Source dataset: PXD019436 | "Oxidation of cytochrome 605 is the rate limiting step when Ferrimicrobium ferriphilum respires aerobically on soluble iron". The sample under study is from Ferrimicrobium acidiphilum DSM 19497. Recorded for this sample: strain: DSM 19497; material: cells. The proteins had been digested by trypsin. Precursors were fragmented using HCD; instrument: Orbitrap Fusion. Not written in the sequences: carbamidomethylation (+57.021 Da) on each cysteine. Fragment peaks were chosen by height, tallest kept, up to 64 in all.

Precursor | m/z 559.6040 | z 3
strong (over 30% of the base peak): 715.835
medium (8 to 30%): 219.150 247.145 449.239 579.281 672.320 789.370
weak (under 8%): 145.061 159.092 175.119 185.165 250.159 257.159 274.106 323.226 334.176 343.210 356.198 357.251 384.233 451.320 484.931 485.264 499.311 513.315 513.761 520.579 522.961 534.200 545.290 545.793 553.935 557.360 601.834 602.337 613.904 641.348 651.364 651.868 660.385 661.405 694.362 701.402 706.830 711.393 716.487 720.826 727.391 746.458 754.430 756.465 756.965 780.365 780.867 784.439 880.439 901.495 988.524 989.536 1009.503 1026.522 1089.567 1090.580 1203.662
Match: VFSWMEWPDRPAR
Reliability: 0.99
Competing matches: none
Modifications: none | Calculated mass: 1675.7929 Da | Precursor error: -1.6 ppm | Explained intensity: 75% | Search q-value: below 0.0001 | Source protein: Type I restriction enzyme EcoKI subunit R (FEAC_19760, A0A0D8FT05) | Protein's organism: Ferrimicrobium acidiphilum | Neutral mass: 1675.790 Da | Stretches of unproven order: P8-D9, P11-A12
Peaks accounted for: immonium W (159.09); y1 (175.12); a2 (219.15); b2 (247.15); y4 2+ (250.16); b3 (334.18); y3 (343.21); y6 2+ (356.20); y7 2+ (449.24); y4 (499.31); y8 2+ (513.76); SWME internal (534.20); precursor-NH3 3+ (553.94); y9 2+ (579.28); y10 2+ (672.32); y6-NH3 (694.36); y11-H2O 2+ (706.83); y6 (711.39); y11 2+ (715.84); y12-H2O 2+ (780.37); y12-H2O 2+ isotope (780.87); y12 2+ (789.37); y7-NH3 (880.44); y8 (1026.52)
Probably mixed in: SGEVVLTSFLM[Oxidation]HPLK, charge 3, m/z 558.64; its peaks: b2 (145.06); b3 (274.11); y3 (357.25); y5 (641.35); y6 (754.43); y7 (901.50); y8 (988.52)